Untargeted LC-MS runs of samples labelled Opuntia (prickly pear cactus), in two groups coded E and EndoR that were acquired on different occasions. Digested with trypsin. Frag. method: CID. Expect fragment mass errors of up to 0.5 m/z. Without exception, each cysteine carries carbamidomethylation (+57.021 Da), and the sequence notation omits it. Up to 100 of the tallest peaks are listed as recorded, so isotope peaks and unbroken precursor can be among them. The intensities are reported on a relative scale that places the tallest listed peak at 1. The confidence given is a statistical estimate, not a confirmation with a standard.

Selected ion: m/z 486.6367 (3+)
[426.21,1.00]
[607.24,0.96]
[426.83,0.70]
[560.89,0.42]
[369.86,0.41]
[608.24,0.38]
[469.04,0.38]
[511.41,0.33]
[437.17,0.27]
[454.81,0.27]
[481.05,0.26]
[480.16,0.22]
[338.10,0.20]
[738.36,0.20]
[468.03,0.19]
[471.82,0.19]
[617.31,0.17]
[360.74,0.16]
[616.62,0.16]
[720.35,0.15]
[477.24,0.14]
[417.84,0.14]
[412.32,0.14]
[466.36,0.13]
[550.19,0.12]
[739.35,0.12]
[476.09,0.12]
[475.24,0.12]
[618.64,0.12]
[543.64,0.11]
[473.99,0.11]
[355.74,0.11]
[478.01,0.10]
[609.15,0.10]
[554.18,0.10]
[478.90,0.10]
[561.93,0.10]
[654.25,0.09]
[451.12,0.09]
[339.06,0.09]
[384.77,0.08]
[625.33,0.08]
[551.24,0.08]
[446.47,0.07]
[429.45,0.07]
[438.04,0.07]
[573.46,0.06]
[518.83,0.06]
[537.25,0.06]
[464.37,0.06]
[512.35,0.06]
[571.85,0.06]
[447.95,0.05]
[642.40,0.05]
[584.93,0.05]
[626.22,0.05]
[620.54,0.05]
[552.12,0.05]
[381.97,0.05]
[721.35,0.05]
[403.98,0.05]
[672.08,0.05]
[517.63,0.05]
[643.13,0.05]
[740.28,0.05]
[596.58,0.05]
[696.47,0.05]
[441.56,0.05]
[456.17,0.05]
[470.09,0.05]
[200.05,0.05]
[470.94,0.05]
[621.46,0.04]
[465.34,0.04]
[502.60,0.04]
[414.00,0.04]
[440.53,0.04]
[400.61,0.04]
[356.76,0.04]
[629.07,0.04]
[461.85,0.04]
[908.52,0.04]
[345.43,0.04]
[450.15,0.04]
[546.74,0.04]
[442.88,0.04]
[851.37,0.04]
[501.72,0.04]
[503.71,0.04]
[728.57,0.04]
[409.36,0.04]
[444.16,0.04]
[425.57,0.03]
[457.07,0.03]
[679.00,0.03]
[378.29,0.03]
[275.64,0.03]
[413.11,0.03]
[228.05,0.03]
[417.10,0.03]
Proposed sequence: RQLLNILGIVYR, probability 80% / RQLLNILGVIYR, probability 20%
The fragments do not clearly separate these candidates.
Measured neutral mass: 1456.888 Da
Labelled peaks under the best match: y2 = 338.10, y6++ or b6-H2O++ = 360.74, b6++ = 369.86, b7++ = 426.21, y3 = 437.17, y3 isotope = 438.04, b8++ = 454.81, b9++ = 511.41, y4 = 550.19, b10++ = 560.89, y5 = 607.24, y5 isotope = 608.24, b5 = 625.33, y6 = 720.35, b6 = 738.36, b6 isotope = 739.35, b8 = 908.52